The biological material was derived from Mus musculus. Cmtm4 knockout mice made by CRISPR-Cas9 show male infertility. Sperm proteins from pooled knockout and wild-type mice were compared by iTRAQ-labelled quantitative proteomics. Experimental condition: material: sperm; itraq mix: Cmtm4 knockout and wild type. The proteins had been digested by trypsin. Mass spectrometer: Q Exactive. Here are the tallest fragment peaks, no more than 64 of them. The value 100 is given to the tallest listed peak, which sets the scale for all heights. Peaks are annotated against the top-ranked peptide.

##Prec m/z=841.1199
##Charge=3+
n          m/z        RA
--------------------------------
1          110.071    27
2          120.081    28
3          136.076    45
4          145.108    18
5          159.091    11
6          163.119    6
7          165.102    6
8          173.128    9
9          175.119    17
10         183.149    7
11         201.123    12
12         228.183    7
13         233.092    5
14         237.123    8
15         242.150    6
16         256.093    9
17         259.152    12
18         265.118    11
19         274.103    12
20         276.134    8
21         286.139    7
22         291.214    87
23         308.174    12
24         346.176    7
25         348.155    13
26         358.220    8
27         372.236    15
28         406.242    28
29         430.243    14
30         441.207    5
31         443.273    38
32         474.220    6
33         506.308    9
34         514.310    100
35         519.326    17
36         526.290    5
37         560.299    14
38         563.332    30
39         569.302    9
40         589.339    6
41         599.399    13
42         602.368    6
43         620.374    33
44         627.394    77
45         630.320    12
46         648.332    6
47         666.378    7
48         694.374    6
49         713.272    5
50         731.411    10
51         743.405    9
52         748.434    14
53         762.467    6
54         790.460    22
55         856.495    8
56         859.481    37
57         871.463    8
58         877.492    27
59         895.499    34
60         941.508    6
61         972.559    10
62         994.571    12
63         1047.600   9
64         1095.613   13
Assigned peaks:
291.214: y1 +K(+144.10)
406.242: y2 +D
519.326: y3 +L
620.374: y4 +T
748.434: y5 +Q
895.499: y6 +F
994.571: y7 +V
1095.613: y8 +T
259.152: b1 +(+144.10)-N
372.236: b2 +L
443.273: b3 +A
514.310: b4 +A
627.394: b5 +L
790.460: b6 +Y
877.492: b7 +S
1047.600: b9 +IG
602.368: y4-H2O
731.411: y5-NH3
859.481: b7-H2O
972.559: b8-H2O
599.399: a5
762.467: a6
173.128: int SI-CO
201.123: int SI
237.123: int TY-CO
256.093: int GDT-H2O
265.118: int TY
274.103: int GDT
276.134: int FQ
286.139: int IGD
120.081: imm. F
136.076: imm. Y
145.108: cleaved tag
Rank 1: (+144.10)-NLAALYSIGDTYTVFQTLDK(+144.10) (0.99)
PTMs: an iTRAQ 4-plex tag on the N-terminus and an iTRAQ 4-plex tag on K20
Monoisotopic mass: 2520.3355 Da
Error: +0.9 ppm
Share of listed intensity explained: 73%
Backbone bonds with an ion: 16 of 19
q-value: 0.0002
Protein: HEAT repeat-containing protein 5B (Heatr5b, Q8C547)
Position in protein: 75-94